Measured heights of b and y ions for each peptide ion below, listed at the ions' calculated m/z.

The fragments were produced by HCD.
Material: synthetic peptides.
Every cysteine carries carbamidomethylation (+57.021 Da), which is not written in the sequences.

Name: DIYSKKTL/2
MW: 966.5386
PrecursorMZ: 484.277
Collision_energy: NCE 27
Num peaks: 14
132.10 68 y1
229.12 349 b2
233.15 136 y2
370.22 704 y6^2+
392.18 58 b3
418.73 101 b7^2+
426.76 194 y7^2+
479.21 31 b4
489.34 94 y4
576.37 367 y5
607.31 10 b5
735.40 93 b6
739.43 999 y6
836.45 61 b7

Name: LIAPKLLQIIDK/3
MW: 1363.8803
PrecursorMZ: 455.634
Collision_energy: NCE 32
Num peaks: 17
147.11 310 y1
227.18 431 b2
262.14 401 y2
375.22 195 y3
485.82 351 y8^2+
488.31 131 y4
523.36 113 b5
534.34 999 y9^2+
569.86 714 y10^2+
616.37 162 y5
626.41 130 y11^2+
636.44 56 b6
729.45 441 y6
842.53 697 y7
877.59 109 b8
970.63 366 y8
1067.68 150 y9

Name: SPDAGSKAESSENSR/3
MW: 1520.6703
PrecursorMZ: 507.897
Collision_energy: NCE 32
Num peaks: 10
185.09 203 b2
300.12 106 b3
504.24 112 y9^2+
576.27 162 y11^2+
592.27 177 y5
611.79 584 y12^2+
669.30 999 y13^2+
679.30 381 y6
808.34 153 y7
879.38 213 y8

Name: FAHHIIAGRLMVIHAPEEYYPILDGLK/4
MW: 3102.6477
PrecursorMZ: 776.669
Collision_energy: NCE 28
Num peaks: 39
147.11 499 y1
219.11 94 b2
260.20 143 y2
317.22 195 y3
356.17 211 b3
378.24 172 y7^2+
432.25 105 y4
459.77 99 y8^2+
493.23 116 b4
532.97 229 b14^3+
545.33 76 y5
556.65 282 b15^3+
606.31 157 b5
624.35 118 b11^2+
632.01 255 b17^3+
658.41 85 y6
673.88 241 b12^2+
675.03 329 b18^3+
718.87 722 y12^2+
729.38 456 b19^3+
730.42 483 b13^2+
754.39 251 y13^2+
755.47 999 y7
783.74 176 b20^3+
798.95 480 b14^2+
833.45 68 y22^3+
834.47 681 b15^2+
871.15 137 y23^3+
879.46 177 y15^2+
916.84 199 y24^3+
918.53 280 y8
1012.04 149 b18^2+
1051.06 371 y18^2+
1081.59 206 y9
1093.57 66 b19^2+
1175.10 117 b20^2+
1210.64 222 y10
1436.73 197 y12
1459.84 99 b13

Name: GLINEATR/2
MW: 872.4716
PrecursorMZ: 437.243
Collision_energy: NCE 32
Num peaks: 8
171.11 171 b2
175.12 140 y1
276.17 80 y2
284.20 37 b3
347.20 186 y3
476.25 282 y4
590.29 999 y5
703.37 504 y6

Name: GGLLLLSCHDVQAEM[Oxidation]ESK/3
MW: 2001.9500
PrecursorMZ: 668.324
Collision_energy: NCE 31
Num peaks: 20
115.05 18 b2
147.11 132 y1
228.13 999 b3
234.14 268 y2
341.22 541 b4
363.19 90 y3
454.30 239 b5
510.22 122 y4
595.26 290 y10^2+
639.27 99 y5
675.28 157 y11^2+
710.30 244 y6
718.79 757 y12^2+
775.33 878 y13^2+
831.88 744 y14^2+
838.36 190 y7
937.43 123 y8
1052.46 172 y9
1066.54 37 b10
1189.52 91 y10

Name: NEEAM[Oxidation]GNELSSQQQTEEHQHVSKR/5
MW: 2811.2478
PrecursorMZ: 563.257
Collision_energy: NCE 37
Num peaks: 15
175.12 585 y1
244.09 480 b2
373.14 464 b3
390.25 463 y3
444.17 319 b4
446.25 226 y7^2+
489.31 351 y4
510.77 273 y8^2+
575.29 275 y9^2+
625.82 999 y10^2+
626.37 500 y5
689.84 406 y11^2+
753.87 205 y12^2+
754.43 387 y6
891.49 229 y7

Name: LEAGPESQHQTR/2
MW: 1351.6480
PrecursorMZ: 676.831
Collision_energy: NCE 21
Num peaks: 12
243.13 71 b2
314.17 56 b3
371.19 60 b4
491.74 201 y8^2+
520.25 234 y9^2+
555.77 999 y10^2+
620.29 94 y11^2+
756.37 71 y6
812.38 83 b8
982.47 171 y8
1039.49 75 y9
1110.53 156 y10

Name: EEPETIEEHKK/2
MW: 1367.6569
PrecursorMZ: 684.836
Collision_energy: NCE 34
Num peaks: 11
147.11 146 y1
259.09 141 b2
275.21 116 y2
412.27 134 y3
541.31 122 y4
555.79 999 y9^2+
670.35 186 y5
783.44 200 y6
884.48 521 y7
1013.53 218 y8
1110.58 406 y9